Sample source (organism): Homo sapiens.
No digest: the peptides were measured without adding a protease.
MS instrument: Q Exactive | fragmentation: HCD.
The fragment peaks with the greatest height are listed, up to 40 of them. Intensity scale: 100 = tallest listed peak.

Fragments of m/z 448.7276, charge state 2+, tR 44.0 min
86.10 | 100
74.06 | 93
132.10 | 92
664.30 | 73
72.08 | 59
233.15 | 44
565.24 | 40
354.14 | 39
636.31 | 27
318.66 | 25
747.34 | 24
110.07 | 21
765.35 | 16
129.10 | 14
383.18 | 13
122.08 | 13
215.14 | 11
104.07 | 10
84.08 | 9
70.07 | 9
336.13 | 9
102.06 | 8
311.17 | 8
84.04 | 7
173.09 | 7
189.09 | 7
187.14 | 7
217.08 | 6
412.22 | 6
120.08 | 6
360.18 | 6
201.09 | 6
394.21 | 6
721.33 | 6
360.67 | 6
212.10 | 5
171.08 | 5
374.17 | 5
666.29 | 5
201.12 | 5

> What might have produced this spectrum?
SEHPNVTL (confidence 99%)

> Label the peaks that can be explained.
{"70.07": "imm(P)", "72.08": "imm(V)", "74.06": "imm(T)", "84.04": "imm(E-H2O)", "86.10": "imm(L/I)", "102.06": "imm(E)", "110.07": "imm(H)", "132.10": "y1+", "189.09": "a2+", "201.12": "VT internal", "212.10": "PN internal", "215.14": "y2-H2O+", "217.08": "b2+", "233.15": "y2+", "311.17": "PNV internal", "336.13": "b3-H2O+", "354.14": "b3+", "374.17": "b7-H2O++", "383.18": "b7++", "412.22": "PNVT internal", "565.24": "b5+", "636.31": "a6+", "664.30": "b6+", "747.34": "b7-H2O+", "765.35": "b7+"}

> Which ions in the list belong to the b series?
b2, b3, b5, b6 and b7.